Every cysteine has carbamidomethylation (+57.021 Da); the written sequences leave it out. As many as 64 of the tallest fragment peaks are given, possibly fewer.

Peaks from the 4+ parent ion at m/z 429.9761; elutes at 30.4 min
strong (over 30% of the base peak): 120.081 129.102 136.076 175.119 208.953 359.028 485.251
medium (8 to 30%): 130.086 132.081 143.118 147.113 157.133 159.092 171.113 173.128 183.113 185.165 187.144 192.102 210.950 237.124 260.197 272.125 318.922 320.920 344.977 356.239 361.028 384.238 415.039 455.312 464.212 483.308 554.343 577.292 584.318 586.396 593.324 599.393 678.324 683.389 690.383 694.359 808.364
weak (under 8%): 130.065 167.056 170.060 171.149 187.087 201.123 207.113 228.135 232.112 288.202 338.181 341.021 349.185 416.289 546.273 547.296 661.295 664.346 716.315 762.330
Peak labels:
b2-NH3^2+ 120.08
y1-H2O 129.10
y1 147.11
a4 356.24
b4 384.24
a5 455.31
y1-NH3 130.09
b5 483.31
b6 554.34
y6 808.36
y5 661.30
y4 546.27
Assignment: VRGAVAQVQFDDFHK (almost certain)
Elemental formula: C77H117N23O22
Theoretical neutral mass: 1715.8744 Da
Precursor mass error: +0.5 ppm
Cleavages seen: 7 of 14
Taxon: Elysia crispata
Order not fixed by the main ion series: V1-A4, Q7-Q9, D12-H14

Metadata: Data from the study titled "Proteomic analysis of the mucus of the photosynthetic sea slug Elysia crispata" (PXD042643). The sample derives from Elysia crispata. Sample details: material: mucus; time: adult. The digest was prepared with trypsin. How were the spectra acquired? On Q Exactive, using HCD.